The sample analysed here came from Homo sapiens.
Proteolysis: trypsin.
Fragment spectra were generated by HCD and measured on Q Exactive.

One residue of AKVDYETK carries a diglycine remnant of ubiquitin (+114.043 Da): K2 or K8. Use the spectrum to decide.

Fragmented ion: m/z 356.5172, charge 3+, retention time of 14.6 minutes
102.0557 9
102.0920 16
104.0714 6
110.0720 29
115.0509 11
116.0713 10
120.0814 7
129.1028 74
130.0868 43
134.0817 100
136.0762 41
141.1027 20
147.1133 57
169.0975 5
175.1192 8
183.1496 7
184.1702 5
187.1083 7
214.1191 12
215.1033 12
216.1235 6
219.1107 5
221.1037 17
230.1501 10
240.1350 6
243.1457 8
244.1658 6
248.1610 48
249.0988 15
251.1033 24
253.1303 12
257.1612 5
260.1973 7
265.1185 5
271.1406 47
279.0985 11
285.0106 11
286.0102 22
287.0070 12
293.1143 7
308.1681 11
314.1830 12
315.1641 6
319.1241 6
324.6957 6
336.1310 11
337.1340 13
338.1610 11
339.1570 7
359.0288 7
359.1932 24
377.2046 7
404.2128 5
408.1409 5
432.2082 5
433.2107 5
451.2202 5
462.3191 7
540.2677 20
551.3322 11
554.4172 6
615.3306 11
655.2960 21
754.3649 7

The site that agrees with y1 at 147.1133, y2 at 248.1610 and y5 at 655.2960 is K2 and not K8. The site turns out to be K2: AK(+114.04)VDYETK.

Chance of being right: 99%
Fragment ions: 102.0557: Imm-E, 116.0713: y2-NH3²⁺, 129.1028: y1-H2O, 130.0868: y1-NH3, 136.0762: Imm-Y, 147.1133: y1, 230.1501: y2-H2O, 248.1610: y2, 314.1830: b2, 359.1932: y3-H2O, 377.2046: y3, 408.1409: internal DYE, 540.2677: y4, 655.2960: y5, 754.3649: y6